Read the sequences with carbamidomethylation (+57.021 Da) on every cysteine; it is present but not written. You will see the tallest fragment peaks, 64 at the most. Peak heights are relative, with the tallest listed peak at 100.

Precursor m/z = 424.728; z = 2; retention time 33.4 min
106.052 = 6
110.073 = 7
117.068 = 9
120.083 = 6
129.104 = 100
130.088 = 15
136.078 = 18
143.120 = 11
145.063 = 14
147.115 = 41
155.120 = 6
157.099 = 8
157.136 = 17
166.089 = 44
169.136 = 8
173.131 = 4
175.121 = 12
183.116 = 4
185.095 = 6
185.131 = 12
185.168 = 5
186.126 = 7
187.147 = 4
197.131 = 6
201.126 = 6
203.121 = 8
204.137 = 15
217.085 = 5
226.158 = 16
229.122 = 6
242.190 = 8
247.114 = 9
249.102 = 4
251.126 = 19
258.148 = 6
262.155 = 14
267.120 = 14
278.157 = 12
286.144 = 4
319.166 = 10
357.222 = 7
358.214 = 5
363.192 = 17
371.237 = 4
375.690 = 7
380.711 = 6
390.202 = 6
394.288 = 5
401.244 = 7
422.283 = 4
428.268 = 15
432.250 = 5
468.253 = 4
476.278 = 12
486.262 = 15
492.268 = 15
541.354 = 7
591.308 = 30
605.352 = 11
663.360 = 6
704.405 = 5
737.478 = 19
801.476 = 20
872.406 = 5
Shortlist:
1. SGIDLKES, 99%
Modified residues: none
Chemical formula: C35H61N9O15
Intensity explained: 15%
Bonds covered: 5 of 7
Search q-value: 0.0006
Protein match: Ethanolamine ammonia-lyase small subunit (eutC, A0A1D2LYJ2)
Protein positions: 290-297
Taxon: Brochothrix thermosphacta
Neutral mass: 847.441 Da
Order not fixed by the main ion series: S1-G2, K6-E7
Ion assignments: 106.05 y1+, 117.07 a2+, 145.06 b2+, 217.09 y2-H2O+, 258.15 b3+, 363.19 y3+, 468.25 b5-H2O+, 476.28 y4+, 486.26 b5+, 591.31 y5+

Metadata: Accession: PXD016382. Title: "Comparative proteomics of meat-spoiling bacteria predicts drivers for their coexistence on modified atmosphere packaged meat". Peptides were produced with trypsin as the protease. Mass spectrometer Q Exactive HF-X, fragmentation HCD.